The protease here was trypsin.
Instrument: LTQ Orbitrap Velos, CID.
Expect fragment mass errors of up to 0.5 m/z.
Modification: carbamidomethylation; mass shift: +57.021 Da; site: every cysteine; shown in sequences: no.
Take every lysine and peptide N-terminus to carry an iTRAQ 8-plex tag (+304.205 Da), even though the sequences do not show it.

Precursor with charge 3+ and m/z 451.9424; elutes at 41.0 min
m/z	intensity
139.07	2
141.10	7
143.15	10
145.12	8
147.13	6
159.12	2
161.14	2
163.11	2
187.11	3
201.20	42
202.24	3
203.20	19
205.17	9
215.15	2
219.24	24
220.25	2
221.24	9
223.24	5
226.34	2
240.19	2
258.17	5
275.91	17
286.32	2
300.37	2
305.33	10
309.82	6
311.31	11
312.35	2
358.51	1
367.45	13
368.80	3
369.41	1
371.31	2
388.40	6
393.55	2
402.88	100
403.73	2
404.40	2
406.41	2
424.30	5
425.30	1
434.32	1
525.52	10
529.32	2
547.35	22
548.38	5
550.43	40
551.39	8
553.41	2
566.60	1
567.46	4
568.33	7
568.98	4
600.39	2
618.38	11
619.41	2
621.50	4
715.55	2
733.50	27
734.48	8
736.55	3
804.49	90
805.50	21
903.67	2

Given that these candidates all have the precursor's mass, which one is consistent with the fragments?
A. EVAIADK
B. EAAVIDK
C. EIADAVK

(C)

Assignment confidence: near certain, 99%
Ions assigned: y2^2+ at 275.91, y3^2+ at 311.31, b4^2+ at 367.45, y4^2+ at 368.80, b5^2+ at 402.88, b2 at 547.35, b2 isotope at 548.38, y2 at 550.43, y2 isotope at 551.39, b3 at 618.38, b3 isotope at 619.41, y3 at 621.50, b4 at 733.50, b4 isotope at 734.48, y4 at 736.55, b5 at 804.49, b5 isotope at 805.50